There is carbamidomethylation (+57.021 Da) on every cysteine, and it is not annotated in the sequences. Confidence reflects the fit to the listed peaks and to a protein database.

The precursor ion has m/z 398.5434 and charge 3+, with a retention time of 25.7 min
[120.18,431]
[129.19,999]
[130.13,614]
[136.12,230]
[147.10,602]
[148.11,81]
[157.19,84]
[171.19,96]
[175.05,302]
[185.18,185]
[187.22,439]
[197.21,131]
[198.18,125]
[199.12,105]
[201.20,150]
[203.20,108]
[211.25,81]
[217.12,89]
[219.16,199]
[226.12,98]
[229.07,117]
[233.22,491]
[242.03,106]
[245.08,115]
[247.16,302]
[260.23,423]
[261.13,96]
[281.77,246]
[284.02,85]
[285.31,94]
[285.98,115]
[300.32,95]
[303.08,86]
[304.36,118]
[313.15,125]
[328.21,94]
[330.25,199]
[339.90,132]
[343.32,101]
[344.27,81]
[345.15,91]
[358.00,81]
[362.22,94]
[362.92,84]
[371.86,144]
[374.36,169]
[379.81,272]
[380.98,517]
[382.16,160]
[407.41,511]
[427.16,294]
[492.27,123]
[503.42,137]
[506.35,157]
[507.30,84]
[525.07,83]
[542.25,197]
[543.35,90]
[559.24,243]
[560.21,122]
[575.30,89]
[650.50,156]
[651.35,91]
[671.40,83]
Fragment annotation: y1 +K at 147.10 | y2 +I at 260.23 | y3 +F at 407.41 | y4 +V at 506.35 | b3 +KSN at 330.25 | b5 +ND at 559.24 | y1-H2O at 129.19 | b3-NH3 at 313.15 | F immonium at 120.18
Best candidate: KSNNDEVFIK [almost certain]
Modified residues: none | Monoisotopic mass: 1192.6088 Da | Precursor mass error: -0.4 ppm | Share of listed intensity explained: 30% | Backbone bonds with an ion: 6 of 9 | Measured neutral mass: 1192.608 Da | Order taken from the database: K1-N3, N4-D5

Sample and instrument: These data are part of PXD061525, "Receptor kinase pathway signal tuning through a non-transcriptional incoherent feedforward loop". Sampled organism(s): Arabidopsis thaliana. The sample: treatment: CLE45 peptide; material: seedlings; dose: 20 nM; time: 2 h treatment; extract: anti-GFP immunoprecipitate, MAKR5 gel band 60-100 kDa. Proteolysis: trypsin. Instrument: Orbitrap Fusion. Fragment tolerance: 0.5 m/z.